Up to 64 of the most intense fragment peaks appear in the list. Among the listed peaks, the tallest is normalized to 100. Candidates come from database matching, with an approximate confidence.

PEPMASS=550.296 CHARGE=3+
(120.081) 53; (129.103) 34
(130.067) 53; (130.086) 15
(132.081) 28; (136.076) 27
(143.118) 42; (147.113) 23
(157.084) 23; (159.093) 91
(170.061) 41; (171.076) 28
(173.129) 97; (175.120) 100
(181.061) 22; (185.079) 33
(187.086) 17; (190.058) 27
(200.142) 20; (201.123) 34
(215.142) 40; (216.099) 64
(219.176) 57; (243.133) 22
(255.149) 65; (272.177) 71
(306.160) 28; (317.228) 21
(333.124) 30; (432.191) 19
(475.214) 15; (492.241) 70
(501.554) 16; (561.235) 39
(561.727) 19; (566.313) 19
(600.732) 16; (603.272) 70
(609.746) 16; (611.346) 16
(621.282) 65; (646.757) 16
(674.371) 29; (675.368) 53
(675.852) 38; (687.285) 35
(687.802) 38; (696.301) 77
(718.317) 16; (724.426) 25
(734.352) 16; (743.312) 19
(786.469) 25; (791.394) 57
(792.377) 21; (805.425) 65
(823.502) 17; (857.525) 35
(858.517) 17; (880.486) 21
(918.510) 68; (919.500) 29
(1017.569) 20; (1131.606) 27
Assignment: WLSMNVLMLDEK[Methyl]R, 85%
PTMs: methylation on K12
Theoretical neutral mass: 1647.8477 Da
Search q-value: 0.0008
Protein: Glycine amidinotransferase, mitochondrial (GATM, P50440)
Location: 357-369
Ion assignments: y_1 (175.120), W immonium (159.093), a_2 (272.177), y_7 (918.510), y_6 (805.425), int. SMN (333.124), y_5 (674.371), y_9 (1131.606), y_2 (317.228), y_8 (1017.569), y_9^2 (566.313), int. SMNV (432.191)

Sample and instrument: Organism of origin: Homo sapiens. Sample details: material: kidney biopsy, formalin-fixed paraffin-embedded; clinical group: focal segmental glomerulosclerosis (children). Peptides were produced with trypsin as the protease. Instrument: Q Exactive HF (fragmentation by HCD).